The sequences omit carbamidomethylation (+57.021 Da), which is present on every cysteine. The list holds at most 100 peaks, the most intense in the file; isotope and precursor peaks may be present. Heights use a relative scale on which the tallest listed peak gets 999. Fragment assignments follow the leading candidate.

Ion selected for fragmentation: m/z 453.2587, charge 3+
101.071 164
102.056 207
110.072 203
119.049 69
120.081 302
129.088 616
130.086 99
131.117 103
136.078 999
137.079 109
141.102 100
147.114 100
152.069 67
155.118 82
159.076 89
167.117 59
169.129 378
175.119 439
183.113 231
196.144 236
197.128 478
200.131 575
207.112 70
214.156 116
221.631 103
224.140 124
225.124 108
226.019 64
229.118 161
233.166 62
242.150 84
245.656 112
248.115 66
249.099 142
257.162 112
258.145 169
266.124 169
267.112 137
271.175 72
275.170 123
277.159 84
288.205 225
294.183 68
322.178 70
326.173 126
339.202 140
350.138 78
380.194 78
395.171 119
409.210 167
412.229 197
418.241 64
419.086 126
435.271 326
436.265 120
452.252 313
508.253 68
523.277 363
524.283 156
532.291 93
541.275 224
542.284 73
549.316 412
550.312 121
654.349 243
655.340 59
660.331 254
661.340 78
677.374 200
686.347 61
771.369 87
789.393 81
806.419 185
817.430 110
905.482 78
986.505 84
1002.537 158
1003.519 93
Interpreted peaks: y_1 at 175.119 | y_2 at 288.205 | y_3 at 435.271 | y_4 at 549.316 | y_5 at 677.374 | y_6 at 806.419 | y_7 at 905.482 | y_8 at 1002.537 | y_2-17 at 271.175 | y_3-17 at 418.241 | y_4-17 at 532.291 | y_6-17 at 789.393 | b_3-17 at 339.202 | internal PVE at 326.173 | immonium Q at 101.071 | immonium E at 102.056 | immonium F at 120.081
Candidate sequences:
  NIKPVEQNFLR	99%
PTMs: none | Monoisotopic mass: 1356.7514 Da | Error: +2.1 ppm | Matched intensity: 25% | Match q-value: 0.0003 | Observed mass: 1356.754 Da | Residues whose order the peaks leave open: N1-K3

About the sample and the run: The study covers Streptococcus pneumoniae TIGR4 and Streptococcus pneumoniae D39. Sample conditions: strain: TIGR4; genotype: wild type; material: cell lysate; extract: size-exclusion fractions 4-5, >10 kDa, SDS-PAGE band. The peptides come from proteins digested with trypsin. Instrument for these spectra: Q Exactive HF.